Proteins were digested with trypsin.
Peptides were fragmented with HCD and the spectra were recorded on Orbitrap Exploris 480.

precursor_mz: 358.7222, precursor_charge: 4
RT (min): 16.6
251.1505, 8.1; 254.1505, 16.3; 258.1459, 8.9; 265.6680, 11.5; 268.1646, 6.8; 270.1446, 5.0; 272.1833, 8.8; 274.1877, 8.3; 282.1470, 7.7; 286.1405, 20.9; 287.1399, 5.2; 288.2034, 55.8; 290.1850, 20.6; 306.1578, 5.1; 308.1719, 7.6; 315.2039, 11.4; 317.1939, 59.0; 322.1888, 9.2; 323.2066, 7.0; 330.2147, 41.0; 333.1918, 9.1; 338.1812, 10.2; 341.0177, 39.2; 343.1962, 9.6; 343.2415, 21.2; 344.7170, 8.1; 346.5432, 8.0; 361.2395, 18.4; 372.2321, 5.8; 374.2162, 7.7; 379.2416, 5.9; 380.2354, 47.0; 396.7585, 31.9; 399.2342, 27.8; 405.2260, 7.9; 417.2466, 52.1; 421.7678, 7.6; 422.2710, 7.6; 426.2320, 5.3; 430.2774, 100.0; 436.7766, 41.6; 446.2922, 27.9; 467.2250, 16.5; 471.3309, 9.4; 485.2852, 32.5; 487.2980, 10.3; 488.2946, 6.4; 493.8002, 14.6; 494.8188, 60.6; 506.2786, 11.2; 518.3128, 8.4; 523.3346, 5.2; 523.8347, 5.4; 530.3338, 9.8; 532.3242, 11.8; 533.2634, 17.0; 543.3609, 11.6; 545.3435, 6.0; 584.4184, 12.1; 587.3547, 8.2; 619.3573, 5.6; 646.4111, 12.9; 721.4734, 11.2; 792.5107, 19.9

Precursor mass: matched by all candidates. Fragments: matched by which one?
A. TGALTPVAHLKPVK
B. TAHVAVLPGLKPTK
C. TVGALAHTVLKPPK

A fits best. b and y ions matched: 11 for A, 0 for B and 1 for C.

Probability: 0.99
Fragment assignments: y_9²⁺ 494.8188, y_9³⁺ 330.2147, y_7²⁺ 396.7585, y_8²⁺ 446.2922, y_7 792.5107, y_6²⁺ 361.2395, y_5 584.4184, a_4 315.2039, y_6 721.4734, b_4 343.1962, y_4 471.3309, internal AHL 322.1888, internal PVAHL 518.3128, internal PVAH 405.2260, internal VAH 308.1719, internal PVA 268.1646, y_10²⁺ 545.3435, b_5-H2O 426.2320